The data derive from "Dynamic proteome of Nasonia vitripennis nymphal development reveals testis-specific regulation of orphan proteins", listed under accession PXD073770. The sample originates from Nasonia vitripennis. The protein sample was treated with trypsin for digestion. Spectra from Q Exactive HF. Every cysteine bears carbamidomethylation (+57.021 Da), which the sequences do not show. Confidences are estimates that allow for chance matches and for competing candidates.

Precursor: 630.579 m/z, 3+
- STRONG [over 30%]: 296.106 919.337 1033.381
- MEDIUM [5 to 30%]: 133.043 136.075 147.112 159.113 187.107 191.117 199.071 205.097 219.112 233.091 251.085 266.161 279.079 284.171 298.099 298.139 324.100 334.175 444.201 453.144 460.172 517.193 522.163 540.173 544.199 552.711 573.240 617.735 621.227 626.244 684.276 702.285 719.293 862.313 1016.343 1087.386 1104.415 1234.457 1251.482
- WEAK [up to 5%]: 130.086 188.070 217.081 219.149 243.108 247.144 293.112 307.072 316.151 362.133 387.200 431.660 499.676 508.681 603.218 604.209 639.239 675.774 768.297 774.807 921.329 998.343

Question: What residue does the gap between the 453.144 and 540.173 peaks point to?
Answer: It works out to 87.029, which fits serine (S) (residue mass 87.032).

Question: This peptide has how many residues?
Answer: Peptide length = 15 residues.

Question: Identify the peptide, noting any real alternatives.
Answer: CYESVFANGCEECHK [99%]

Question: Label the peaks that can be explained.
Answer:
| m/z | ion |
|---|---|
| 130.086 | y1-NH3 |
| 133.043 | a1 |
| 136.075 | imm(Y) |
| 147.112 | y1 |
| 159.113 | internal-SV-CO |
| 187.107 | internal-SV |
| 191.117 | internal-FA-CO |
| 199.071 | internal-ES-H2O |
| 217.081 | internal-ES |
| 219.112 | internal-FA |
| 219.149 | internal-VF-CO |
| 243.108 | internal-ANG |
| 247.144 | internal-VF |
| 266.161 | y2-H2O |
| 284.171 | y2 |
| 293.112 | internal-YE |
| 296.106 | a2 |
| 298.139 | internal-ESV-H2O |
| 316.151 | internal-ESV |
| 324.100 | b2 |
| 334.175 | internal-SVF |
| 431.660 | y6(2+) |
| 444.201 | y3 |
| 453.144 | b3 |
| 460.172 | y7(2+) |
| 508.681 | y8-NH3(2+) |
| 517.193 | y8(2+) |
| 522.163 | b4-H2O |
| 540.173 | b4 |
| 544.199 | y9-NH3(2+) |
| 552.711 | y9(2+) |
| 573.240 | y4 |
| 617.735 | y10-NH3(2+) |
| 621.227 | b5-H2O |
| 626.244 | y10(2+) |
| 639.239 | b5 |
| 675.774 | y11(2+) |
| 684.276 | y5-H2O |
| 702.285 | y5 |
| 719.293 | y12(2+) |
| 768.297 | b6-H2O |
| 774.807 | y13-H2O(2+) |
| 862.313 | y6 |
| 919.337 | y7 |
| 1016.343 | y8-NH3 |
| 1033.381 | y8 |
| 1087.386 | y9-NH3 |
| 1104.415 | y9 |
| 1234.457 | y10-NH3 |
| 1251.482 | y10 |

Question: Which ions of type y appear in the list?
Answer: y1, y2, y3, y4, y5, y6, y7, y8, y9, y10, y11 and y12.

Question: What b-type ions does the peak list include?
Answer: b2, b3, b4 and b5.

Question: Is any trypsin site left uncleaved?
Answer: There are none.